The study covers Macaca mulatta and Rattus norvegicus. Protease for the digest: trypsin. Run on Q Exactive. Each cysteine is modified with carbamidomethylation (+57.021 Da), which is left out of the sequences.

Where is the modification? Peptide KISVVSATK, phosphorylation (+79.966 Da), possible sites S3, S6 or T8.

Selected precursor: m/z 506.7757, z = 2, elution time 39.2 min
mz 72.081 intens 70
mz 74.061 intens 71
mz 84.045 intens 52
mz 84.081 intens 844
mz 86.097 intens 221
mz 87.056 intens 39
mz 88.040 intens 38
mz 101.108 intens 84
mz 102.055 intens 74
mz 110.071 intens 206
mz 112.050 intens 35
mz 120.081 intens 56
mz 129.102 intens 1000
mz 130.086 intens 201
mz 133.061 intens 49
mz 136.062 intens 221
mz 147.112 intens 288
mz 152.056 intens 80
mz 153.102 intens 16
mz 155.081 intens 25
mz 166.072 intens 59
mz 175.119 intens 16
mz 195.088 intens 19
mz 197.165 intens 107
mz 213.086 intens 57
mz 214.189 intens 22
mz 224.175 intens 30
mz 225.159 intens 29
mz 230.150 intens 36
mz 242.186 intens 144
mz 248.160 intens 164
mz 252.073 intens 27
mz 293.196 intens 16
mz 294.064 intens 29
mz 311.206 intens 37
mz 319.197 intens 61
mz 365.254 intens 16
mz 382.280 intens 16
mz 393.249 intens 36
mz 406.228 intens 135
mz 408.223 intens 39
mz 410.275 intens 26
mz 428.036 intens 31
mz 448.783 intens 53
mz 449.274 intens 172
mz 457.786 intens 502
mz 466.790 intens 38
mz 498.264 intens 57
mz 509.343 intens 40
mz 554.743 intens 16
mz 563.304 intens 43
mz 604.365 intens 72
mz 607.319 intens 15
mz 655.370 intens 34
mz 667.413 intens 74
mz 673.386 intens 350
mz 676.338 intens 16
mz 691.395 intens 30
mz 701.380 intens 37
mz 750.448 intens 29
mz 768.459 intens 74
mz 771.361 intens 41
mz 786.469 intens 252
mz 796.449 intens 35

y4 at 406.228, y6 at 604.365 and b5 at 607.319 will fit S3 but will not fit S6. The observation of y2 at 248.160, y4 at 406.228 and y6 at 604.365 is consistent with S3 and inconsistent with T8. Localized to S3: KIS[+79.9663]VVSATK.

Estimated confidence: 99%
Labelled peaks: y1 +K = 147.112, y2 +T = 248.160, y3 +A = 319.197, y4 +S = 406.228, y6 +VV = 604.365, y7 +S[+79.9663] = 771.361, b2 +KI = 242.186, b5 +S[+79.9663]VV = 607.319, y1-H2O = 129.102, y1-NH3 = 130.086, y2-H2O = 230.150, y7-H3PO4 = 673.386, y8-H3PO4 = 786.469, b2-H2O = 224.175, b2-NH3 = 225.159, b3-H3PO4 = 311.206, b4-H3PO4 = 410.275, b5-H3PO4 = 509.343, b6-H2O = 676.338, b7-H3PO4 = 667.413, b8-H3PO4 = 768.459, a1 = 101.108, a2 = 214.189, prec-H3PO4++ = 457.786, prec-NH3++ = 498.264, imm V = 72.081, imm T = 74.061, imm K-NH3 = 84.081, imm L/I = 86.097